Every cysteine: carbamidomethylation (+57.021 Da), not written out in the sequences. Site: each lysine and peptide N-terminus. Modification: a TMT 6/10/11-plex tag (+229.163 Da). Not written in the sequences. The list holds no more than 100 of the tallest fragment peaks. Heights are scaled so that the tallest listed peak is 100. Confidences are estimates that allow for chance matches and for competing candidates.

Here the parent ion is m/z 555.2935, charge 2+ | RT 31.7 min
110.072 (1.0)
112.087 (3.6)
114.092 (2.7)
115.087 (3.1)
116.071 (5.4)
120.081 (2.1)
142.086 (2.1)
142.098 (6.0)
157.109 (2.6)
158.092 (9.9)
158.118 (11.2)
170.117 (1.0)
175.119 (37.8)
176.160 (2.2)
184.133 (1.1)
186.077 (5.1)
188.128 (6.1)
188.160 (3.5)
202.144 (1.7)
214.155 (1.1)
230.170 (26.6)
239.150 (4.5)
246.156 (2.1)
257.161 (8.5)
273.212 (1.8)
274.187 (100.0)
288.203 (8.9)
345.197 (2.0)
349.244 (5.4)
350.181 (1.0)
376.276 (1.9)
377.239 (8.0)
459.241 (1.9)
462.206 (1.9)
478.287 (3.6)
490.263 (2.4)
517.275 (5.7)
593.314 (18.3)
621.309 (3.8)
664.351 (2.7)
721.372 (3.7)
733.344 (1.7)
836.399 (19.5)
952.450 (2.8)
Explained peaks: 175.119 y1 +R, 274.187 y2 +V, 517.275 y5 +AGD, 733.344 y7 +TD, 377.239 b1 +F, 478.287 b2 +T, 593.314 b3 +D, 664.351 b4 +A, 721.372 b5 +G, 836.399 b6 +D, 157.109 y1-H2O, 158.092 y1-NH3, 257.161 y2-NH3, 349.244 a1, 112.087 imm. R-NH3, 120.081 imm. F, 230.170 tag ion
Best hit: FTDAGDVR
Est. probability: 99%
Modified residues: only the fixed ones
Formula: C45[13C]4H77N12[15N]O16
Precursor error: +0.8 ppm
Intensity explained: 75%
Bonds covered: 7 of 7
Source protein: VPS10 domain-containing receptor SorCS2 (Sorcs2, Q9EPR5)
Protein positions: 928-935
Taxon: Mus musculus
Order not fixed by the main ion series: none

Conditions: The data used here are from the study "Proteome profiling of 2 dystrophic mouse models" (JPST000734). This one is from Mus musculus. The sample: strain: C57BL/6 background; material: tibialis anterior muscle; health: mixed: healthy and Duchenne muscular dystrophy models; time: 16 weeks of age; multiplexed genotypes: wild type, mdx, mdx52 (3 mice each); fraction: IEF fraction 22. The sample was digested using trypsin. Which instrument and fragmentation? Q Exactive and HCD.